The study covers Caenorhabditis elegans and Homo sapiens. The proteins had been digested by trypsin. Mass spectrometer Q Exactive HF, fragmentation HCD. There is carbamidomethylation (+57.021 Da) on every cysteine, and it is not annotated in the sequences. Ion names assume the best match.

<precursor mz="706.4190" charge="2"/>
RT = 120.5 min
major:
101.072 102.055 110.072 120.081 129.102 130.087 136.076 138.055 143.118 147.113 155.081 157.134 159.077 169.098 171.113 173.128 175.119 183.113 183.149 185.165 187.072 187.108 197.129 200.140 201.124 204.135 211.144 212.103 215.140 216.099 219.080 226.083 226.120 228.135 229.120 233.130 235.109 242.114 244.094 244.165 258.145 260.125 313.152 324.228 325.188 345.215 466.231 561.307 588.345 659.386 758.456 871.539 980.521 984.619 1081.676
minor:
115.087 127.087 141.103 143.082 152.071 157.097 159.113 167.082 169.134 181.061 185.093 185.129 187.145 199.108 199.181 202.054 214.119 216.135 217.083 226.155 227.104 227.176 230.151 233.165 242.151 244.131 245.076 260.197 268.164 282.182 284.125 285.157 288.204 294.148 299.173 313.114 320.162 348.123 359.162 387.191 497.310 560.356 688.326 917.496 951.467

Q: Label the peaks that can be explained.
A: y1 at 175.12, y6 at 588.35, y7 at 659.39, y8 at 758.46, y9 at 871.54, y10 at 984.62, y11 at 1081.68, b2 at 159.08, b3 at 260.13, b3-H2O at 242.11, b4-H2O at 313.15, ATA-H2O internal at 226.12, AVA internal at 242.15, ATA internal at 244.13, API internal at 282.18, PIL internal at 324.23

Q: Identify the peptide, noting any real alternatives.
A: TGTAPILVATAVAAR 99%

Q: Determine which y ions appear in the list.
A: y1, y6, y7, y8, y9, y10 and y11.

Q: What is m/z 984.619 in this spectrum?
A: It is y10 at m/z 984.619: the last 10 residues (ILVATAVAAR), charge 1+.

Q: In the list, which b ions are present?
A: b2 and b3.